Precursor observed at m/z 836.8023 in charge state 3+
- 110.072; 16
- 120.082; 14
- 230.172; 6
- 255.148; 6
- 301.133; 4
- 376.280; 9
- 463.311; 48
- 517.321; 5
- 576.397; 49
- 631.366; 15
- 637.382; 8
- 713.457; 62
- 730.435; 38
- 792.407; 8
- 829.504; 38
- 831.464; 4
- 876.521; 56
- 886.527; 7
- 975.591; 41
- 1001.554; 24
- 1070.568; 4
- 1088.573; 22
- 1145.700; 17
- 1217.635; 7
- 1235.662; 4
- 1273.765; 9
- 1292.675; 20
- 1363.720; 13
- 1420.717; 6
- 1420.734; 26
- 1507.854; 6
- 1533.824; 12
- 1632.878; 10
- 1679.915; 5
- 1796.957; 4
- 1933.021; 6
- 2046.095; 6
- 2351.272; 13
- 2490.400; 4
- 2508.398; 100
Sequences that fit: {"(tmt)-TSVNVVGDSFGAGIVYHLSK(tmt)": "very strong"}
PTMs: a TMT 6/10/11-plex tag on the N-terminus and a TMT 6/10/11-plex tag on K20; Formula: C108[13C]8H184N26[15N]2O33; Calculated mass: 2507.3790 Da; Precursor error: +2.4 ppm; Share of listed intensity explained: 91%; Bonds covered: 16 of 19; Order not shown by the fragments: T1-V3, S9-F10
Peak assignments:
  110.072 immonium H
  120.082 immonium F
  230.172 intact tag
  301.133 internal YH
  376.280 y1
  463.311 y2
  517.321 b3
  576.397 y3
  631.366 b4
  637.382 y10++
  713.457 y4
  730.435 b5
  829.504 b6
  876.521 y5
  886.527 b7
  975.591 y6
  1001.554 b8
  1070.568 b9-H2O
  1145.700 y8
  1217.635 b10-H2O
  1235.662 b10
  1273.765 y10
  1292.675 b11
  1363.720 b12
  1420.734 b13
  1507.854 y12
  1533.824 b14
  1632.878 b15
  1679.915 y14
  1933.021 b17
  2046.095 b18
  2508.398 prec

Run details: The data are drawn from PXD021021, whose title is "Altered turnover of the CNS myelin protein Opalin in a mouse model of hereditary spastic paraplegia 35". The sample was prepared from Mus musculus. Conditions of this sample: material: brain myelin; mixed conditions: wild type and FA2H knockout at 6, 13 and 17 months. Digest: trypsin. Instrument: LTQ Orbitrap Velos. Peaks come from MaxQuant's processed lists, in which most multiply charged fragments are given as 1+.